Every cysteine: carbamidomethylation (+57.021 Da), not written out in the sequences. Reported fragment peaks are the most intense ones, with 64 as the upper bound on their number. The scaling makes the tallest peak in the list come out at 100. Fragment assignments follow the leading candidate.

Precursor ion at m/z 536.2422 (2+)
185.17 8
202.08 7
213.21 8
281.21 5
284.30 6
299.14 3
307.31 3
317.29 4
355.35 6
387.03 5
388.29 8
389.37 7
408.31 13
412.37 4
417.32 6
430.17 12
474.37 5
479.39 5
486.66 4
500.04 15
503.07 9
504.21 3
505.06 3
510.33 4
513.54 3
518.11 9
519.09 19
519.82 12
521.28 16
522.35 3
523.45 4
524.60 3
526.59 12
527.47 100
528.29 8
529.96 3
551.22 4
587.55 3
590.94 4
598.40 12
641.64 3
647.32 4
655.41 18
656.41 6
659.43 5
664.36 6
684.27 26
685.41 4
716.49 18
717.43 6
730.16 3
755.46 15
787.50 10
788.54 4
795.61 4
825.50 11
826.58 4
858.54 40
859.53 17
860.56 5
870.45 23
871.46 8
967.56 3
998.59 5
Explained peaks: 307.31 y2 +CK | 408.31 y3 +T | 521.28 y4 +L | 684.27 y5 +Y | 755.46 y6 +A | 870.45 y7 +D | 202.08 b2 +NS | 317.29 b3 +D | 388.29 b4 +A | 551.22 b5 +Y | 664.36 b6 +L | 185.17 b2-NH3 | 299.14 b3-H2O | 647.32 b6-NH3 | 527.47 precursor-H2O++ | 522.35 y4 isotope | 685.41 y5 isotope | 871.46 y7 isotope
Interpretation: NSDAYLTCK
P(correct): 99%
Could also be: none in contention
PTMs: only the fixed ones
Error: -0.4 ppm
Explained intensity: 41%
Source protein: Ig-like domain-containing protein (A0A8W8KSR3)
Position in protein: 44-52

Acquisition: Sampled organism(s): Magallana gigas. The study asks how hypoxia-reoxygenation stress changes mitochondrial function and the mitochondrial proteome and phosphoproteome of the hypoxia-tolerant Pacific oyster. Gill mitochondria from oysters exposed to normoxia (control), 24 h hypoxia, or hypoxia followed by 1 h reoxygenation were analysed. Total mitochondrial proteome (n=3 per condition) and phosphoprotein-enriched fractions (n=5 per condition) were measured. Experimental condition: material: gill mitochondria; extract: phosphoprotein-enriched mitochondrial proteins. Cleaved with trypsin. Fragment m/z values are accurate only to about 0.5.